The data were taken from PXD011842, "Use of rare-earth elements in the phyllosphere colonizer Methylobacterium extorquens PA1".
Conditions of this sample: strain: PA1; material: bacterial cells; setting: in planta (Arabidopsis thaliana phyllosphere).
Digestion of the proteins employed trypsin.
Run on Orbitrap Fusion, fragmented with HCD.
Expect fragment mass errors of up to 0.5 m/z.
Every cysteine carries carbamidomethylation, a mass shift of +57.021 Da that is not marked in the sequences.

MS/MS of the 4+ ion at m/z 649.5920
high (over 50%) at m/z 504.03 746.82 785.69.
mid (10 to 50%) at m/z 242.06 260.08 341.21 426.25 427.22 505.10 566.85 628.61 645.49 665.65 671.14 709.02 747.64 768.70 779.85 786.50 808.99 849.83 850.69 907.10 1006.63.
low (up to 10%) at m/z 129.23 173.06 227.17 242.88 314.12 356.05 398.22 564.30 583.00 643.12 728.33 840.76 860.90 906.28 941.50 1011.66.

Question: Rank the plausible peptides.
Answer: DGSVLLEALKGDLYDFRTENIAR
Confidence in the match: 99%

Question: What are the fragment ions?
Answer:
| m/z | ion |
|---|---|
| 173.06 | b2 |
| 242.06 | b3-H2O |
| 260.08 | b3 |
| 341.21 | b4-H2O or y3-H2O |
| 504.03 | y8²⁺ |
| 566.85 | y14³⁺ |
| 643.12 | y10²⁺ |
| 645.49 | precursor-H2O⁴⁺ |
| 671.14 | y17³⁺ |
| 709.02 | y18³⁺ |
| 746.82 | y19³⁺ or b20³⁺ |
| 779.85 | y20³⁺ |
| 785.69 | y13²⁺ |
| 840.76 | y14-H2O²⁺ |
| 849.83 | y14²⁺ |
| 906.28 | y15²⁺ |
| 941.50 | y16²⁺ |
| 1006.63 | y8 |

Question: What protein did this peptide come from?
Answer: ABC transporter substrate-binding protein (KEC54_01460, A0AAX3WHR3), residues 289 to 311 (other genes whose proteins hold it: 2).

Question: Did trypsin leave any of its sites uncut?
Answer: Missed after K10 and R17; count 2.

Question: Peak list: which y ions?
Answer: y8, y10, y13, y14, y15, y16, y17, y18 and y20.